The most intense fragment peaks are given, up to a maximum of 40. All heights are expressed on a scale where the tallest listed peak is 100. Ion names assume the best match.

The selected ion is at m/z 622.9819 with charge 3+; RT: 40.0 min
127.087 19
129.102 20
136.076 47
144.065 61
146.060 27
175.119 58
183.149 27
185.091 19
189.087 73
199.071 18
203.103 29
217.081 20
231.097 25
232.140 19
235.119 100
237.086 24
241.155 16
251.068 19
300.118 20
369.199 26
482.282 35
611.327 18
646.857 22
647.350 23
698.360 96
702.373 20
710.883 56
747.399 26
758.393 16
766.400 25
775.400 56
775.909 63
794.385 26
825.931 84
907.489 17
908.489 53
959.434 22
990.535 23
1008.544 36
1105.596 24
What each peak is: 698.360: y6 | 825.931: y14^2 | 189.087: a2 | 175.119: y1 | 710.883: y12^2 | 775.400: y13^2 | 908.489: y8 | 482.282: y4 | 203.103: int(TT) | 369.199: y3 | 766.400: y13-H2O^2 | 231.097: int(TE) | 990.535: y9-NH3 | 959.434: b8 | 646.857: y11^2 | 217.081: b2 | 300.118: b3-H2O | 702.373: y12-NH3^2 | 185.091: int(TT-H2O) | 232.140: y2 | 199.071: b2-H2O | 611.327: y5
Call: DTTEQERVPISELHGR
Est. probability: 99%
Mods: none | Calculated monoisotopic mass: 1865.9232 Da | Share of listed intensity explained: 58% | Bond coverage: 11 of 15 | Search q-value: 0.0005 | Precursor neutral mass: 1865.924 Da | Residues the ladder does not order: D1-T2, E6-V8, P9-I10

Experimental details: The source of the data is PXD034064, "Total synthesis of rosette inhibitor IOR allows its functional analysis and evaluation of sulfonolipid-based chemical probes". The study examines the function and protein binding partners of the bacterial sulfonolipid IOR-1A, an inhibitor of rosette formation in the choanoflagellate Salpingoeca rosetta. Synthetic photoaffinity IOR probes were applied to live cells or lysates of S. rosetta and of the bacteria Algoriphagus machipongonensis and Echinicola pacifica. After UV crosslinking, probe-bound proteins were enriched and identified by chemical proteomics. Protease for the digest: trypsin.